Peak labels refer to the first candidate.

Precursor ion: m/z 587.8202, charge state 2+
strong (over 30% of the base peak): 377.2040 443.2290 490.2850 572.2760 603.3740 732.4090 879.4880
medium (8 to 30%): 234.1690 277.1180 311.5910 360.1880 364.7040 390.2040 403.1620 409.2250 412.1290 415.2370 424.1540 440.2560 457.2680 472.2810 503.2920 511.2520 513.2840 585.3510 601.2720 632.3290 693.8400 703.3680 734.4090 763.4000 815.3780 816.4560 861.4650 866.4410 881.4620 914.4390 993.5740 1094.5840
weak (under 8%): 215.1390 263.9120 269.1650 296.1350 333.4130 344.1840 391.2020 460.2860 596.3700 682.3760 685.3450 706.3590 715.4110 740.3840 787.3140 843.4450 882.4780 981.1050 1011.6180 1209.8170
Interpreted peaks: y3+ = 377.20, y4+ = 490.29, y5+ = 603.37, y6+ = 732.41, y7+ = 879.49, b4+ = 443.23, b5+ = 572.28, b6+ = 685.35, y4-H2O+ = 472.28, y5-H2O+ = 585.35, y7-H2O+ = 861.47, b8-H2O+ = 881.46, b8-NH3+ = 882.48, a4+ = 415.24, internal-IT = 215.14, internal-FE = 277.12, internal-ITE = 344.18, internal-IFE = 390.20, internal-ELIT = 457.27
Best hit: [Gln->pyro-Glu]-QAIFELITEK
Probability: 50%
Competing matches: [Gln->pyro-Glu]-QALFELITEK (50%)
Leucine and isoleucine cannot be told apart here.
Neutral mass: 1173.626 Da

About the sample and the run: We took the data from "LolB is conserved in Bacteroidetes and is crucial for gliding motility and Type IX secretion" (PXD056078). The sample was prepared from Flavobacterium johnsoniae. Enzyme: trypsin. Mass spectrometer: timsTOF Pro.